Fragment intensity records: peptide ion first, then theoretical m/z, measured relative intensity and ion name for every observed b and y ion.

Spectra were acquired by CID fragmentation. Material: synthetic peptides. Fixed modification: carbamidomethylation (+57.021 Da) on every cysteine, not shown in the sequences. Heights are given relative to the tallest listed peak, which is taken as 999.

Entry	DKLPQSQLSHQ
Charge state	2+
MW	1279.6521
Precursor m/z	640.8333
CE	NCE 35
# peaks
244.13 | 80 <b2>
284.14 | 30 <y2>
357.21 | 230 <b3>
371.17 | 30 <y3>
454.27 | 20 <b4>
462.73 | 60 <y8++>
484.25 | 40 <y4>
519.27 | 100 <y9++>
567.80 | 100 <b10++>
582.32 | 30 <b5>
583.32 | 140 <y10++>
612.31 | 10 <y5>
669.36 | 10 <b6>
699.34 | 70 <y6>
797.42 | 20 <b7>
827.40 | 20 <y7>
910.50 | 50 <b8>
924.45 | 999 <y8>
997.53 | 30 <b9>
1037.54 | 140 <y9>
1134.59 | 50 <b10>

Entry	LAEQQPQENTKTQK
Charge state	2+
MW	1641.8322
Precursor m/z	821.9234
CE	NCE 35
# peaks
275.17 | 10 <y2>
314.17 | 20 <b3>
376.22 | 60 <y3>
424.73 | 20 <y7++>
442.23 | 50 <b4>
504.31 | 20 <y4>
537.28 | 20 <y9++>
570.29 | 140 <b5>
605.36 | 50 <y5>
665.34 | 80 <y11++>
684.84 | 40 <b12++>
719.40 | 90 <y6>
729.86 | 180 <y12++>
748.87 | 50 <b13++>
765.38 | 70 <y13++>
795.40 | 50 <b7>
848.45 | 50 <y7>
924.44 | 40 <b8>
976.51 | 30 <y8>
1038.49 | 50 <b9>
1073.56 | 999 <y9>
1139.53 | 40 <b10>
1201.62 | 50 <y10>
1267.63 | 60 <b11>
1329.68 | 20 <y11>
1368.68 | 30 <b12>
1496.73 | 20 <b13>

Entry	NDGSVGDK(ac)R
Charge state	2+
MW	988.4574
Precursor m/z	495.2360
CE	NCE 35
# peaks
175.12 | 40 <y1>
230.08 | 210 <b2>
259.14 | 60 <y4++>
287.10 | 60 <b3>
308.67 | 20 <y5++>
345.22 | 220 <y2>
374.13 | 260 <b4>
380.70 | 40 <y7++>
408.18 | 40 <b8++>
438.21 | 230 <y8++>
460.25 | 130 <y3>
473.20 | 360 <b5>
517.27 | 999 <y4>
530.22 | 30 <b6>
616.34 | 480 <y5>
645.25 | 110 <b7>
703.37 | 140 <y6>
760.39 | 400 <y7>
815.35 | 30 <b8>
875.42 | 20 <y8>

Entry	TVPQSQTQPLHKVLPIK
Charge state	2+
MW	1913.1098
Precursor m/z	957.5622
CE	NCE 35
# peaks
357.25 | 60 <y3>
470.33 | 30 <y4>
569.40 | 10 <y5>
697.50 | 20 <y6>
744.95 | 30 <y13++>
779.44 | 20 <b14++>
834.56 | 30 <y7>
857.50 | 999 <y15++>
870.43 | 10 <b8>
884.51 | 30 <b16++>
1044.69 | 100 <y9>
1172.75 | 20 <y10>
1217.63 | 20 <b11>
1273.80 | 30 <y11>
1345.72 | 10 <b12>
1444.79 | 20 <b13>
1488.89 | 20 <y13>
1557.87 | 90 <b14>

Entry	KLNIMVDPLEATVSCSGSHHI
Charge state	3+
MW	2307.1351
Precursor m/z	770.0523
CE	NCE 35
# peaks
242.19 | 10 <b2>
269.16 | 30 <y2>
356.23 | 20 <b3>
399.17 | 20 <y7++>
406.22 | 30 <y3>
442.69 | 90 <y8++>
456.25 | 70 <b8++>
469.31 | 100 <b4>
492.22 | 50 <y9++>
493.25 | 30 <y4>
512.80 | 30 <b9++>
542.75 | 60 <y10++>
550.27 | 90 <y5>
577.32 | 130 <b10++>
578.26 | 70 <y11++>
600.35 | 80 <b5>
612.84 | 90 <b11++>
637.31 | 180 <y6>
642.79 | 40 <y12++>
663.36 | 130 <b12++>
699.42 | 220 <b6>
712.89 | 50 <b13++>
747.85 | 270 <y14++>
756.41 | 90 <b14++>
797.34 | 240 <y7>
805.37 | 130 <y15++>
814.45 | 300 <b7>
836.43 | 20 <b15++>
854.90 | 180 <y16++>
879.94 | 20 <b16++>
884.37 | 999 <y8>
908.45 | 10 <b17++>
911.50 | 80 <b8>
920.42 | 420 <y17++>
976.96 | 130 <y18++>
983.44 | 290 <y9>
1020.50 | 60 <b19++>
1024.59 | 200 <b9>
1033.99 | 310 <y19++>
1084.48 | 170 <y10>
1089.03 | 90 <b20++>
1090.53 | 340 <y20++>
1153.63 | 110 <b10>
1155.52 | 130 <y11>
1224.67 | 70 <b11>
1284.56 | 40 <y12>
1325.71 | 50 <b12>
1424.78 | 30 <b13>
1494.70 | 40 <y14>

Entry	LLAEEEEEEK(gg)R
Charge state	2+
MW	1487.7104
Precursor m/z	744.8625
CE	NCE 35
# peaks
227.18 | 60 <b2>
298.21 | 50 <b3>
417.26 | 300 <y2>
427.26 | 60 <b4>
467.22 | 30 <y6++>
531.74 | 70 <y7++>
546.30 | 240 <y3>
556.30 | 70 <b5>
596.26 | 110 <y8++>
631.78 | 999 <y9++>
657.81 | 50 <b10++>
675.34 | 300 <y4>
685.34 | 90 <b6>
688.32 | 380 <y10++>
804.38 | 310 <y5>
814.38 | 90 <b7>
933.43 | 380 <y6>
943.43 | 80 <b8>
1062.47 | 390 <y7>
1072.47 | 110 <b9>
1191.51 | 190 <y8>
1262.55 | 250 <y9>
1314.61 | 120 <b10>